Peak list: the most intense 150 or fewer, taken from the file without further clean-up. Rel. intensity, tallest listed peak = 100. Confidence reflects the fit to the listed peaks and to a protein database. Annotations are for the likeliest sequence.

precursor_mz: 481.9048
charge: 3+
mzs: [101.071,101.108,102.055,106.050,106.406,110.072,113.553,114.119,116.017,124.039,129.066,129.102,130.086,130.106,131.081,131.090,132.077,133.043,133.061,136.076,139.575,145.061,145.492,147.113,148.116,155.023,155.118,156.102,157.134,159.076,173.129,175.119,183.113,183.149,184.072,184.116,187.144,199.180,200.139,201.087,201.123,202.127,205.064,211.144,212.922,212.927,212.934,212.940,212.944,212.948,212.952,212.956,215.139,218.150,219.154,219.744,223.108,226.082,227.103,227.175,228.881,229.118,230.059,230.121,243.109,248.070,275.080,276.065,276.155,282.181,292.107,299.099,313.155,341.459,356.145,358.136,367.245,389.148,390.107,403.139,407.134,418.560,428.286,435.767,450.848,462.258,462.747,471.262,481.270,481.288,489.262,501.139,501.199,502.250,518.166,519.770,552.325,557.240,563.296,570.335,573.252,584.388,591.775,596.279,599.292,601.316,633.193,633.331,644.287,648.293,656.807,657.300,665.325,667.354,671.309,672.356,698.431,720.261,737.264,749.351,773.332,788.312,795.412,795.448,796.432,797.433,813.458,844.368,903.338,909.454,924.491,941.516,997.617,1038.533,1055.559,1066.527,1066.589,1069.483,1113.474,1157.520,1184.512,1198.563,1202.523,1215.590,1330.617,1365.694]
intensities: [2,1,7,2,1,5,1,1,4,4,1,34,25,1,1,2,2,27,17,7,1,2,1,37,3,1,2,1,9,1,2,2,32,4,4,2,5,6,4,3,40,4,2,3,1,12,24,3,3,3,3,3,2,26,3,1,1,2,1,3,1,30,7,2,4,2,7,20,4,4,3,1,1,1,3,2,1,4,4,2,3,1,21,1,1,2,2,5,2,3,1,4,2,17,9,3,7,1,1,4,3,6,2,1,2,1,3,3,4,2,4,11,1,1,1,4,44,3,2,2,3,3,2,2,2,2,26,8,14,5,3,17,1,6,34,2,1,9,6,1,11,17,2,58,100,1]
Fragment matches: 1330.617 is y11, 1215.590 is y10, 698.431 is y6, 201.123 is a2, 147.113 is y1, 129.102 is y1-H2O, 1055.559 is y9, 229.118 is b2, 133.043 is imm(C(cam)), 813.458 is y7, 218.150 is y2, 130.086 is y1-NH3, 428.286 is y4, 276.065 is internal DC[Carbamidomethyl], 1198.563 is y10-NH3, 941.516 is y8, 657.300 is y11-NH3^2, 518.166 is internal DC[Carbamidomethyl]NQ, 275.080 is internal C[Carbamidomethyl]N, 1038.533 is y9-NH3, 584.388 is y5, 1113.474 is b9, 471.262 is y8^2, 200.139 is y2-H2O, 202.127 is a2 M+1, 390.107 is internal DC[Carbamidomethyl]N, 389.148 is b3, 243.109 is internal NQ, 656.807 is y11-H2O^2, 183.149 is internal PL-CO, 282.181 is internal PLA, 148.116 is y1 M+1, 481.288 is internal NRPL, 211.144 is internal PL, 519.770 is y9-NH3^2, 924.491 is y8-NH3, 219.154 is y2 M+1, 462.747 is y8-NH3^2, 230.121 is b2 M+1, 795.448 is y7-H2O, 403.139 is internal C[Carbamidomethyl]NQ, 796.432 is y7-NH3, 248.070 is internal DC[Carbamidomethyl]-CO, 358.136 is internal NQD, 599.292 is y10-H2O^2, 101.071 is imm(Q), 462.258 is y8-H2O^2, 131.090 is y1-NH3 M+1, 130.106 is y1-H2O M+1, 367.245 is internal RPL, 557.240 is b9^2, 101.108 is imm(K)
Best hit: LDC[Carbamidomethyl]NQDNRPLAK
Certainty: 99%
PTMs: carbamidomethylation on C3
Calculated monoisotopic mass: 1442.6936 Da
Precursor error: -0.7 ppm
Matched intensity: 66%
Cleavages seen: 11 of 11
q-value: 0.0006
Precursor neutral mass: 1442.693 Da
Order not shown by the fragments: none

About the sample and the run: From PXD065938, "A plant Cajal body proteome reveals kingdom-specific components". The sample under study is from Nicotiana benthamiana. Recorded for this sample: material: leaf; extract: streptavidin-enriched biotinylated proteins; treatment: biotin labelling; method: Q Exactive HF, top7; pooled peak list. Digestion protease: trypsin. Fragments with a clear isotope pattern were recalculated as singly charged ions.